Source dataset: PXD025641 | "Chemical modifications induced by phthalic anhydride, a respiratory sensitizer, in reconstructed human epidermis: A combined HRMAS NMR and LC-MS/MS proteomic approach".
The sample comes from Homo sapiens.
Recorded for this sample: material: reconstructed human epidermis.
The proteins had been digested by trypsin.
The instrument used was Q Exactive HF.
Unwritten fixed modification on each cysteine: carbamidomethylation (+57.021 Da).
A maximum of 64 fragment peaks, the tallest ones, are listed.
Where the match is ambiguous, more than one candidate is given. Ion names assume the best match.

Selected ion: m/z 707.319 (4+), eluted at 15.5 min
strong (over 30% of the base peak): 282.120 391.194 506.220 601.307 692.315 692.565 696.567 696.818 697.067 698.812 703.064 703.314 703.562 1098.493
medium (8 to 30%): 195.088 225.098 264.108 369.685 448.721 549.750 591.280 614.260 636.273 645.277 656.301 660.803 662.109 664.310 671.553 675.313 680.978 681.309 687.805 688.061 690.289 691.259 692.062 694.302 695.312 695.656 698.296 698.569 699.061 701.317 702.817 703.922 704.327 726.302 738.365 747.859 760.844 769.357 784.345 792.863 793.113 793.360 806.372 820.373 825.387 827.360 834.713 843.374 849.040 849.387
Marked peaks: 601.307: y6, 738.365: y7 +H, 369.685: y7²⁺, 448.721: y9²⁺ +AS, 1098.493: y11 +SD, 549.750: y11²⁺, 769.357: y15²⁺, 282.120: b3 +SGH, 726.302: b7, 645.277: b12²⁺, 760.844: y15-NH3²⁺, 264.108: b3-H2O, 636.273: b12-H2O²⁺, 702.817: precursor-H2O⁴⁺, 703.064: precursor-NH3⁴⁺, 703.314: precursor-NH3⁴⁺ M+1, 703.562: precursor-NH3⁴⁺ M+2
Candidate: SGHSGYHHSHTTPQGR[Deamidated]SDASHGQSGPR [more likely than not, 80%] or SGHSGYHHSHTTPQ[Deamidated]GRSDASHGQSGPR [less likely, 5%]
These differ only in where the modification sits.
Observed mass: 2825.247 Da